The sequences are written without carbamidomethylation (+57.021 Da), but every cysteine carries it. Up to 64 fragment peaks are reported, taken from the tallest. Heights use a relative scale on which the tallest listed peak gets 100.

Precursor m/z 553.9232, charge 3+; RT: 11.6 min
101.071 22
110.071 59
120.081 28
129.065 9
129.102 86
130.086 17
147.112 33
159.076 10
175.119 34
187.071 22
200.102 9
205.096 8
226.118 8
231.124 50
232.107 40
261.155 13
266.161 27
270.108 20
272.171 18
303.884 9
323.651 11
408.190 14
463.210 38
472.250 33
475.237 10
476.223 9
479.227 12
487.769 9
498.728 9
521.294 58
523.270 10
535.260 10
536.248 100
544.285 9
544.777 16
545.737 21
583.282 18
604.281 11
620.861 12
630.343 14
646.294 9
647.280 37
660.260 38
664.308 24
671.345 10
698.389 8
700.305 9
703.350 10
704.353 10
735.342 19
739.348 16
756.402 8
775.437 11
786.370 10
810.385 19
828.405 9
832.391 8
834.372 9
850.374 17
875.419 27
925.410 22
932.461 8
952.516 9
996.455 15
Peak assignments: [(147.112, "y1+ +K"), (261.155, "y2+ +N"), (408.190, "y3+ +M(+15.99)"), (479.227, "y4+ +A"), (536.248, "y5+ +G"), (664.308, "y6+ +Q"), (735.342, "y7+ +A"), (850.374, "y8+ +D"), (266.161, "b2+ +KH"), (535.260, "b5+ +PGD"), (739.348, "b7+ +FG"), (810.385, "b8+ +A"), (925.410, "b9+ +D"), (463.210, "b9++"), (996.455, "b10+ +A"), (498.728, "b10++"), (700.305, "b14++"), (129.102, "y1-H2O+"), (130.086, "y1-NH3+"), (472.250, "y5-CH4SO+"), (647.280, "y6-NH3+"), (671.345, "y7-CH4SO+"), (786.370, "y8-CH4SO+"), (129.065, "int. GA"), (159.076, "int. AD-CO"), (187.071, "int. AD"), (200.102, "int. AQ"), (205.096, "int. FG"), (270.108, "int. PGD"), (101.071, "imm(Q)"), (110.071, "imm(H)"), (120.081, "imm(F)")]
Leading candidate: KHPGDFGADAQGAM(+15.99)NK
Est. probability: 99%
Runners-up: none close
Chemical formula: C69H106N22O24S; Theoretical neutral mass: 1658.7471 Da; Source protein: Myoglobin (MB, P02144); Organism: Homo sapiens; Precursor neutral mass: 1658.748 Da

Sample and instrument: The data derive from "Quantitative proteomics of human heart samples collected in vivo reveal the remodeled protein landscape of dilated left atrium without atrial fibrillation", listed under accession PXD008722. The biological source of the sample is Homo sapiens. Sample conditions: material: right atrium biopsy; clinical group: mitral valve regurgitation; fraction: 12. The protease here was trypsin. Spectra from Q Exactive, fragmentation method HCD.